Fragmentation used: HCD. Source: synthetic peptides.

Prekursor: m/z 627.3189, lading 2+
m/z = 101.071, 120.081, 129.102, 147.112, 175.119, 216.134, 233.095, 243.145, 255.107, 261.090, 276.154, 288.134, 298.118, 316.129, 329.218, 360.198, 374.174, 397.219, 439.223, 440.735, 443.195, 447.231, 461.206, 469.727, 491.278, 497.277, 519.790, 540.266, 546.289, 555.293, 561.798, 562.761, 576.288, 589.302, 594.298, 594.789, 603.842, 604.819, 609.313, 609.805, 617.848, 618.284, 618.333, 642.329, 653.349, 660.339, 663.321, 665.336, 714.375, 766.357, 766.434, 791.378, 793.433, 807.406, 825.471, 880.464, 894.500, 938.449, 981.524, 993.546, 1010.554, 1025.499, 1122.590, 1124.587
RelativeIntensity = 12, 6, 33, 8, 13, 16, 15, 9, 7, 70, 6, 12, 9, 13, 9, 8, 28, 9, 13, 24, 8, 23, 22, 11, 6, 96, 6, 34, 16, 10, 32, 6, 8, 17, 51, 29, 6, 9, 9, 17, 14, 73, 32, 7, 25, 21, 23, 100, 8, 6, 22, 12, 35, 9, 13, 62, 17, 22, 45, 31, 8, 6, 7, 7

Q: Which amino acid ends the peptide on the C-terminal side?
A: R, that is, arginine.

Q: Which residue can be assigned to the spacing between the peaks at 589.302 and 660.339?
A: Taking the difference yields 71.037, in agreement with alanine (A), residue mass 71.037.

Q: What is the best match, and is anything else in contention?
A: {"MELSKAFSGQR": 0.99}

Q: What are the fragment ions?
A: 665.336 (y6+), 497.277 (y9++), 261.090 (b2+), 880.464 (y8+), 594.298 (y5+), 793.433 (y7+), 540.266 (b10++), 561.798 (y10++), 993.546 (y9+), 374.174 (b3+), 440.735 (y8++), 447.231 (y4+), 461.206 (b4+), 660.339 (b6+), 589.302 (b5+), 216.134 (int(SK)), 233.095 (a2+), 175.119 (y1+), 101.071 (Q immonium), 329.218 (int(LSK)), 397.219 (y7++), 807.406 (b7+), 360.198 (y3+), 443.195 (b4-H2O+), 576.288 (y5-H2O+), 642.329 (b6-H2O+), 1122.590 (y10+), 120.081 (F immonium)

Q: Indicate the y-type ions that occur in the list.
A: y1, y3, y4, y5, y6, y7, y8, y9 and y10.